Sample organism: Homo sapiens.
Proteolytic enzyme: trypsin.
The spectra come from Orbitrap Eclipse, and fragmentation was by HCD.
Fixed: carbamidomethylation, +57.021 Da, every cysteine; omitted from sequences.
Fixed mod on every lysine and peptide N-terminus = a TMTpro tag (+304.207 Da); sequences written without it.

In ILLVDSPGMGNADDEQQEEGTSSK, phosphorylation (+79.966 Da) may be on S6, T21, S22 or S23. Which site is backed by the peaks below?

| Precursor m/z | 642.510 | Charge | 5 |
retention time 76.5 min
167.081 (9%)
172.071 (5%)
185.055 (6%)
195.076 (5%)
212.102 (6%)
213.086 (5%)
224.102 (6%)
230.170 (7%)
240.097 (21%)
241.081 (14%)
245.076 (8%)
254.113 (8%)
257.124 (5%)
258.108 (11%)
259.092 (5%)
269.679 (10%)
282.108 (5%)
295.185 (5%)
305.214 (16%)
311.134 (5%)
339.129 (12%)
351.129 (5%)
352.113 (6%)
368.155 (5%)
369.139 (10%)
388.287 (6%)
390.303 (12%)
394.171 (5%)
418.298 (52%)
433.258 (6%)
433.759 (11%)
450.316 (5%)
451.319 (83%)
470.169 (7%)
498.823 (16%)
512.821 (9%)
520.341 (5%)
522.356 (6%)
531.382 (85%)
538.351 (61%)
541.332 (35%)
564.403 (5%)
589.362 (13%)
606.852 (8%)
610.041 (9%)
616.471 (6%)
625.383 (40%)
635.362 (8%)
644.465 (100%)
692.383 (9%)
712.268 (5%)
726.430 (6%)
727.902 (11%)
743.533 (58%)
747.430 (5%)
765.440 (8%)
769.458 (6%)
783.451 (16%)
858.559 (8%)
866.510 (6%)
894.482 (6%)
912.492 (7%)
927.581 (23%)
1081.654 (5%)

When tested against y4+ at 726.430, y5+ at 783.451 and y6+ at 912.492, the placement at S6 holds and the placement at T21 does not. It is S6, and not S22, that fits y3+ at 625.383, y5+ at 783.451 and y6+ at 912.492. The fragment evidence, y2+ at 538.351, y3+ at 625.383 and y5+ at 783.451, agrees with S6 but not with S23. ILLVDS(+79.97)PGMGNADDEQQEEGTSSK, with S6 as the site.

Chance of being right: 99%
Fragment matches: int GN = 172.07; int EQ-H2O = 240.10; int EE-H2O = 241.08; int DE = 245.08; int QQ = 257.12; int EQ = 258.11; int EE = 259.09; y2++ = 269.68; intact tag = 305.21; a1+ = 390.30; b1+ = 418.30; y1+ = 451.32; y2-H2O+ = 520.34; b2+ = 531.38; y2+ = 538.35; a3+ = 616.47; y3+ = 625.38; b3+ = 644.47; y4+ = 726.43; b4+ = 743.53; y5-H2O+ = 765.44; y5+ = 783.45; b5+ = 858.56; y6-H2O+ = 894.48; y6+ = 912.49; b6-H3PO4+ = 927.58; b8-H3PO4+ = 1081.65